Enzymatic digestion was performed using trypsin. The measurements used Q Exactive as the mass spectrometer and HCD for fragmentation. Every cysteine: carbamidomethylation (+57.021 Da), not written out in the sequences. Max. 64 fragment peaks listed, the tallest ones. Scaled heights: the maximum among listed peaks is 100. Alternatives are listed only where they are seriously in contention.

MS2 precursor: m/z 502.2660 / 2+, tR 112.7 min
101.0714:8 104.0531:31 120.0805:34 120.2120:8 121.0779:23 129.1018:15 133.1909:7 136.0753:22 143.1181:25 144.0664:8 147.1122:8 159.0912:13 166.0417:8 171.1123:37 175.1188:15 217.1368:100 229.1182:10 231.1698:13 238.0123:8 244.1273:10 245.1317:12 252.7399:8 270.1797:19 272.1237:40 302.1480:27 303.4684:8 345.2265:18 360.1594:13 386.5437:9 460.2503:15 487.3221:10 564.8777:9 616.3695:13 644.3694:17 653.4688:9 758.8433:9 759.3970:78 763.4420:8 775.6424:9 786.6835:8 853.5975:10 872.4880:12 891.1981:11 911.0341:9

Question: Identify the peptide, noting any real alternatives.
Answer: MIDAIDAVR (99%)

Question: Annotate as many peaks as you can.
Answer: [(104.0531, "imm M"), (175.1188, "y1"), (217.1368, "a2"), (245.1317, "b2"), (345.2265, "y3"), (360.1594, "b3"), (460.2503, "y4"), (644.3694, "y6"), (759.3970, "y7"), (872.4880, "y8")]

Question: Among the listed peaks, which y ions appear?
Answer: y1, y3, y4, y6, y7 and y8.

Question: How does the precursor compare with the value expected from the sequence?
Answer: Calculation gives m/z 502.2657, hence an error of +0.6 ppm.